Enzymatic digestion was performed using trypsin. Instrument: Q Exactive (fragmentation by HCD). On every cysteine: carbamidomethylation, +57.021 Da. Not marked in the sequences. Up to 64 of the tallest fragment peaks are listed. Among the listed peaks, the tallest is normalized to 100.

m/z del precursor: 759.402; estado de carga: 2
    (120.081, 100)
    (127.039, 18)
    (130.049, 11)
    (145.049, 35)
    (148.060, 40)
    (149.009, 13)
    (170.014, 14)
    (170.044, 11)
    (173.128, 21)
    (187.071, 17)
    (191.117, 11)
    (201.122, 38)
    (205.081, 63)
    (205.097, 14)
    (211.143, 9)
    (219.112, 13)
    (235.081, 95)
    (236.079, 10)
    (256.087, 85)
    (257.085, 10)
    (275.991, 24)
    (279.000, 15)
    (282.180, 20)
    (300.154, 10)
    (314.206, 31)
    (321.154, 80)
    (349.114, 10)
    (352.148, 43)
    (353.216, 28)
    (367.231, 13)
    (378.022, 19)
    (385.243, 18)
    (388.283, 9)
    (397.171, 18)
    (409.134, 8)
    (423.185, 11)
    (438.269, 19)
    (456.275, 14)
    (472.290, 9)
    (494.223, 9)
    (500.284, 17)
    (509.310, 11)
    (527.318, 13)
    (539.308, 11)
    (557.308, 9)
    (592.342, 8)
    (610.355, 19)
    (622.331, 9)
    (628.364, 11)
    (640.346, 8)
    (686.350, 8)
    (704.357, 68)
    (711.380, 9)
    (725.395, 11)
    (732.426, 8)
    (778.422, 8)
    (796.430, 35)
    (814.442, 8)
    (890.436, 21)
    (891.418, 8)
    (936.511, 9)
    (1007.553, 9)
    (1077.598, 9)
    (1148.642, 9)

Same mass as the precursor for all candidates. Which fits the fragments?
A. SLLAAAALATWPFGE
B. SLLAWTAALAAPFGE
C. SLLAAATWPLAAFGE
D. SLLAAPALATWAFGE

Answer: C
Series b and y, matched ions: 8 for A, 8 for B, 14 for C and 8 for D.

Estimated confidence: very strong
Annotated peaks: imm F 120.081, y7 704.357, y2 205.081, y3 352.148, y1 148.060, b2 201.122, b8-18 796.430, b3 314.206, int. PLAA 353.216, a2 173.128, y8 890.436, int. PLA 282.180, b7-18 610.355, b5-18 438.269, b4 385.243, int. PLAAF 500.284, y2-18 187.071, int. FG 205.097, b5 456.275, b4-18 367.231, int. AF 219.112, b6 527.318, b7 628.364, int. AF-28 191.117, y1-18 130.049, y4 423.185, b6-18 509.310, int. PLAAFG 557.308, b11-18 1077.598, int. PL 211.143, y5 494.223, b12-18 1148.642, b8 814.442, y7-18 686.350